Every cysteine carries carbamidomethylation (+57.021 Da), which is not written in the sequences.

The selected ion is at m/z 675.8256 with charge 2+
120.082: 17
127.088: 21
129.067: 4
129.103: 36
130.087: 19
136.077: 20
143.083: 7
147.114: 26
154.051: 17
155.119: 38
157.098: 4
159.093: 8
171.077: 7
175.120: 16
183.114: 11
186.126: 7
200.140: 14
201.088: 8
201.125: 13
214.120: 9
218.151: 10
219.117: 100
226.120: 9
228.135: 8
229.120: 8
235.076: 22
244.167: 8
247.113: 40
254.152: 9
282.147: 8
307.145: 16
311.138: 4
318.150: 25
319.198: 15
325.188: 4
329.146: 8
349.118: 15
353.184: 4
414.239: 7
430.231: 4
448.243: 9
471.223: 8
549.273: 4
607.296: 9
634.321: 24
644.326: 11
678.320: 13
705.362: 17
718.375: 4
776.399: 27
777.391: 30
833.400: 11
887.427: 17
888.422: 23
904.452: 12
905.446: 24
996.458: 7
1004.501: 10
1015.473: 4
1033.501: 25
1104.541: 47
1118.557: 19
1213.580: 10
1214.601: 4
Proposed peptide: M[Oxidation]VAEQAAWETAK
Est. probability: 0.99
Formula: C58H91N15O20S
Calculated mass: 1349.6286 Da
Error: +6.0 ppm
Residues the ladder does not order: M1-V2
Explained peaks: a2 at 219.117, y10 at 1104.541, b2 at 247.113, y1-H2O at 129.103, y7 at 776.399, y1 at 147.114, b3 at 318.150, y9 at 1033.501, y5 at 634.321, y1-NH3 at 130.087, y8-NH3 at 887.427, y6 at 705.362, y3 at 319.198, y2-H2O at 200.140, y2-NH3 at 201.125, y8 at 904.452, b2-CH4SO at 183.114, y2 at 218.151, y4 at 448.243, b3-CH4SO at 254.152, imm(W) at 159.093, AE internal at 201.088, AEQ internal at 329.146, AA internal at 143.083, y6 2+ at 353.184, AEQ-H2O internal at 311.138, y4-H2O at 430.231

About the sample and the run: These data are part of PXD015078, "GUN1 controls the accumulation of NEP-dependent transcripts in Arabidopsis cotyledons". Sample: Arabidopsis thaliana. enzyme=trypsin. Measured on Q Exactive.